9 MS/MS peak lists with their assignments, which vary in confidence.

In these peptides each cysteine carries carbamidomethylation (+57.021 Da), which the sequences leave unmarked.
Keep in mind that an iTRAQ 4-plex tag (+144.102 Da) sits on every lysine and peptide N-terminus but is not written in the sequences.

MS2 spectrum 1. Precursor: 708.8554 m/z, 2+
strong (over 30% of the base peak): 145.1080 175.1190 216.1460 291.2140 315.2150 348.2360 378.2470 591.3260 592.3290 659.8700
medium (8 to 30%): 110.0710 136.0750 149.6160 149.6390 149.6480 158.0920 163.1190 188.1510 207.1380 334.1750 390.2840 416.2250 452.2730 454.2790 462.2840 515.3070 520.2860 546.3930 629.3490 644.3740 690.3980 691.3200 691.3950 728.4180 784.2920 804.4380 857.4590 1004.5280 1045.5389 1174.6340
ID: unidentified

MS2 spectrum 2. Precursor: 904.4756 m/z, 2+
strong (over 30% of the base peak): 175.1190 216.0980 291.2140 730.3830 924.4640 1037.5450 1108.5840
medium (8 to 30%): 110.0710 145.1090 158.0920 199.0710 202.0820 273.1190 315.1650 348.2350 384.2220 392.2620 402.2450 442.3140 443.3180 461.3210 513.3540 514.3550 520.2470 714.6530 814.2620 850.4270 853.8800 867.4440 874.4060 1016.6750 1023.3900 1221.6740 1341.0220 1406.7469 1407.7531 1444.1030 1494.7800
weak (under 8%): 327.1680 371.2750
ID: unknown

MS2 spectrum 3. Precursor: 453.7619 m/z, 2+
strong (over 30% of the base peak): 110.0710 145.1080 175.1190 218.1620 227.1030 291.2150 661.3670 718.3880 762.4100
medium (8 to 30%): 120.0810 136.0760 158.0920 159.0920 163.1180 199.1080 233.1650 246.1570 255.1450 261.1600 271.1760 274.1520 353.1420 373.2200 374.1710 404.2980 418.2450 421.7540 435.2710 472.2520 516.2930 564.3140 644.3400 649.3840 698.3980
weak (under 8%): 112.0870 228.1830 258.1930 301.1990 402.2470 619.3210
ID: not identified

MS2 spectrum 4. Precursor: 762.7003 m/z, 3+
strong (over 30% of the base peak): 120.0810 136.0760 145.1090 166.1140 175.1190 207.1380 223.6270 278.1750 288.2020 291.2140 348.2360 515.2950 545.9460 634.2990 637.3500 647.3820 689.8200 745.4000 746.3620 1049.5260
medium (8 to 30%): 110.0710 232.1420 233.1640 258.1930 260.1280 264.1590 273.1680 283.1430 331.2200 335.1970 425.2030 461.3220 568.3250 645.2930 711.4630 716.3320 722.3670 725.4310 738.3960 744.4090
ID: unknown

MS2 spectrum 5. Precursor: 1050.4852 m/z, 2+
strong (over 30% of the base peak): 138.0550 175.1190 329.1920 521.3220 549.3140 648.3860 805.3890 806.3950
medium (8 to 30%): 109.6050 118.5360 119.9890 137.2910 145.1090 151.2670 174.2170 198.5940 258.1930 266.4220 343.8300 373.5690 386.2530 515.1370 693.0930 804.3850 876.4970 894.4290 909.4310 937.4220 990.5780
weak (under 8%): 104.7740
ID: none found

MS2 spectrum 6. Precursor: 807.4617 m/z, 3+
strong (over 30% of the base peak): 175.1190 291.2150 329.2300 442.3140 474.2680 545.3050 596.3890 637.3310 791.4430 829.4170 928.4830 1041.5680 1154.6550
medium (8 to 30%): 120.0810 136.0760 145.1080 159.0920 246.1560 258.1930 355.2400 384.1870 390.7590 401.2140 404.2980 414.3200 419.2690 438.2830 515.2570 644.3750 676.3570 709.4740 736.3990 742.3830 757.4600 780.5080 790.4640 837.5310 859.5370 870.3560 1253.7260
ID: unassigned

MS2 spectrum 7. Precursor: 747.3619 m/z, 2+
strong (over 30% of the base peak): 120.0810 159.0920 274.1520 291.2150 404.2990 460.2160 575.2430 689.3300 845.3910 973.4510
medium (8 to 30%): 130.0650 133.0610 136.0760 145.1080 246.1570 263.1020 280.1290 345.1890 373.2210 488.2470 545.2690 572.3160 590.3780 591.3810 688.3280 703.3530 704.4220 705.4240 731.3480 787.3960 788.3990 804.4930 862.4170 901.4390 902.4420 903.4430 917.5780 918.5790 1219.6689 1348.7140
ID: none found

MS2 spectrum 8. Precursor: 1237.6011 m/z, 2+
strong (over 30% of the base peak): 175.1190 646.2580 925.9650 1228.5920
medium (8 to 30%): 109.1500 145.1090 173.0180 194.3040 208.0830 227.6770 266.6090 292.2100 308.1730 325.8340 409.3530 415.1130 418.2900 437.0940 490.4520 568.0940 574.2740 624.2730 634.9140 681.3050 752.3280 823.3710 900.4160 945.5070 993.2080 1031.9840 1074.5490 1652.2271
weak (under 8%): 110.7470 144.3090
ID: no peptide assigned

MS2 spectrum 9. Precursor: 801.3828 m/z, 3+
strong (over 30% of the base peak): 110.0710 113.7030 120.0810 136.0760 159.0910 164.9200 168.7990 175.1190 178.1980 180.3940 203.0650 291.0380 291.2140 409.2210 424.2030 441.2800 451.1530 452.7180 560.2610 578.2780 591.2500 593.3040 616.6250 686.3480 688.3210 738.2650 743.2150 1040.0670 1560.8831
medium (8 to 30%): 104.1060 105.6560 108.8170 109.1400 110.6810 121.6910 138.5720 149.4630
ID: unidentified

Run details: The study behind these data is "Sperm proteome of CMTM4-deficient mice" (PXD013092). The sample material stems from Mus musculus. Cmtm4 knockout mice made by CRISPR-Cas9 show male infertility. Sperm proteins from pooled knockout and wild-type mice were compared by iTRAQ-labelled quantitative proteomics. Conditions of this sample: material: sperm; itraq mix: Cmtm4 knockout and wild type. The digest was prepared with trypsin. Mass spectrometer: Q Exactive.